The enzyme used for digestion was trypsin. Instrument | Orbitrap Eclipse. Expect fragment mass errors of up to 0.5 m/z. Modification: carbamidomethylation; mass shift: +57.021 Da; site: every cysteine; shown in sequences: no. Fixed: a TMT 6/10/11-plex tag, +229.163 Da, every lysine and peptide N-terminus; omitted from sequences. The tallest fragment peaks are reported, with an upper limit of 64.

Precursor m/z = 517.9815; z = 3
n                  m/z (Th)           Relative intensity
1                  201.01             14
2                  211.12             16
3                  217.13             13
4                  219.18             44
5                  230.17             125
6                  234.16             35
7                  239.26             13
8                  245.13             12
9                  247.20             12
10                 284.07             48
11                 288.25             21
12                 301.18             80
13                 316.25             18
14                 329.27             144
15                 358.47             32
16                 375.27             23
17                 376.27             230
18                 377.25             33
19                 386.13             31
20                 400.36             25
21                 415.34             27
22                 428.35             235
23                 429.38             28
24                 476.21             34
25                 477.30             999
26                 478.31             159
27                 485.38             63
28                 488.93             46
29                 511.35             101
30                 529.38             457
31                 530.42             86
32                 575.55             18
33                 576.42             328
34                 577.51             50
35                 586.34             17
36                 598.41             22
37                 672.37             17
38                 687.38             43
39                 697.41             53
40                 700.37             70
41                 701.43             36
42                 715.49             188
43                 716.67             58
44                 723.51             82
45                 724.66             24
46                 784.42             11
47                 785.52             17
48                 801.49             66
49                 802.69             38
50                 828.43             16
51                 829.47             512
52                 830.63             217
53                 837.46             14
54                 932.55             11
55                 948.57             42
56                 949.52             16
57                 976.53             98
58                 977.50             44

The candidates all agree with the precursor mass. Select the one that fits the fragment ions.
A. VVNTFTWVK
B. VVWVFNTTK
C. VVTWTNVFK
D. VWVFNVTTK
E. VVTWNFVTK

Answer: E (VVTWNFVTK). Matched ions (b and y): 3 for A, 5 for B, 6 for C, 4 for D and 13 for E.

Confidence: almost certain, 99%
Interpreted peaks: 301.18 a_1, 329.27 b_1, 376.27 y_1, 377.25 y_1 iso1, 400.36 a_2, 415.34 b_5²⁺, 428.35 b_2, 429.38 b_2 iso1, 477.30 y_2, 478.31 y_2 iso1, 488.93 b_6²⁺, 511.35 b_3-H2O, 529.38 b_3, 530.42 b_3 iso1, 576.42 y_3, 577.51 y_3 iso1, 697.41 b_4-H2O, 715.49 b_4, 716.67 b_4 iso1, 723.51 y_4, 724.66 y_4 iso1, 829.47 b_5, 830.63 b_5 iso1, 976.53 b_6, 977.50 b_6 iso1